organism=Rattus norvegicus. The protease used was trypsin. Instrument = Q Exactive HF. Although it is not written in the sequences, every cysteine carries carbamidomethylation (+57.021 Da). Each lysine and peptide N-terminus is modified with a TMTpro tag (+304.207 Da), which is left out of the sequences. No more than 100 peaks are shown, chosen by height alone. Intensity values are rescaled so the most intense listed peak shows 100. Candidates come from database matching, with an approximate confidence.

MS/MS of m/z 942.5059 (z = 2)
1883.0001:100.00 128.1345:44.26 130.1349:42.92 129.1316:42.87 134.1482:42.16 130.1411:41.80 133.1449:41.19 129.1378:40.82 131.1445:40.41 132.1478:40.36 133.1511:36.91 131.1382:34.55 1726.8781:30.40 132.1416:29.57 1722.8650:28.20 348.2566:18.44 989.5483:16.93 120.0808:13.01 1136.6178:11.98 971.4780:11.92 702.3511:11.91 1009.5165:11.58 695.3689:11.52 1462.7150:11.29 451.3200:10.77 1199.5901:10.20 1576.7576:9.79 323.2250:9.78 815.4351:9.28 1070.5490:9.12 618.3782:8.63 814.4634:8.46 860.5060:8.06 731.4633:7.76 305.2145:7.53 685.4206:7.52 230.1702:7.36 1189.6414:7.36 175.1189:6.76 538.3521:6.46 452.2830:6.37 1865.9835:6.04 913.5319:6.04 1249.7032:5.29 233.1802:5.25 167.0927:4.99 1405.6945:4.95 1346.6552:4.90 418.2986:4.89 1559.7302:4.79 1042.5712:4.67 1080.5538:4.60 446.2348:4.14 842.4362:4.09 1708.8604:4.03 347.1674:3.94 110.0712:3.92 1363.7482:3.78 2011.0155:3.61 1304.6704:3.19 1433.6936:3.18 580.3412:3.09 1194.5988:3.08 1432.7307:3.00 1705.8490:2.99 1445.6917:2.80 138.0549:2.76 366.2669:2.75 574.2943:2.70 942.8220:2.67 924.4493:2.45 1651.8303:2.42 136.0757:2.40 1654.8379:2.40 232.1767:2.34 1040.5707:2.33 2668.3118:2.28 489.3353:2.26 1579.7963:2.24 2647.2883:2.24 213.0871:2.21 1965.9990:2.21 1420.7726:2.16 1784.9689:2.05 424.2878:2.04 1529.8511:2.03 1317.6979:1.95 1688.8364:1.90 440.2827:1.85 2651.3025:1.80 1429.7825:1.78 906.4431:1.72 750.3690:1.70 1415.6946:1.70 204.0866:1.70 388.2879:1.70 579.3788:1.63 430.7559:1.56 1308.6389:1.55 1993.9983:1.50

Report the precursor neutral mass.
1882.997 Da. Working: subtract the proton mass 1.00728 from the m/z, then multiply by 2.

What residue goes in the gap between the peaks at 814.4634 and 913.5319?
Gap 99.0685: valine (V), residue mass 99.0684.

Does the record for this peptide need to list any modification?
None to report.

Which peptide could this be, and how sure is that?
FQDFEVEFSK
Chance of being right: 99%

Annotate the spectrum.
120.0808	F immonium
128.1345	tag reporter
129.1316	tag reporter
129.1378	tag reporter
130.1349	tag reporter
130.1411	tag reporter
131.1382	tag reporter
131.1445	tag reporter
132.1416	tag reporter
132.1478	tag reporter
133.1449	tag reporter
133.1511	tag reporter
134.1482	tag reporter
305.2145	intact tag
424.2878	a1
451.3200	y1
452.2830	b1
538.3521	y2
580.3412	b2
685.4206	y3
695.3689	b3
814.4634	y4
842.4362	b4
913.5319	y5
971.4780	b5
1042.5712	y6
1070.5490	b6
1189.6414	y7
1199.5901	b7
1304.6704	y8
1346.6552	b8
1405.6945	a9
1432.7307	y9
1433.6936	b9

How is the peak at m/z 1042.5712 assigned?
The ion at m/z 1042.5712 is y6, corresponding to the last 6 residues (EVEFSK), charge 1+.

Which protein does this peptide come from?
Vacuolar protein sorting 13 homolog D (Vps13d, A0A8I6GHP9), residues 1649 to 1658 (shared; other genes: 1).

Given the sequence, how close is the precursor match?
Expected m/z 942.5054; deviation +0.5 ppm.

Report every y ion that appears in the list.
y1, y2, y3, y4, y5, y6, y7, y8 and y9.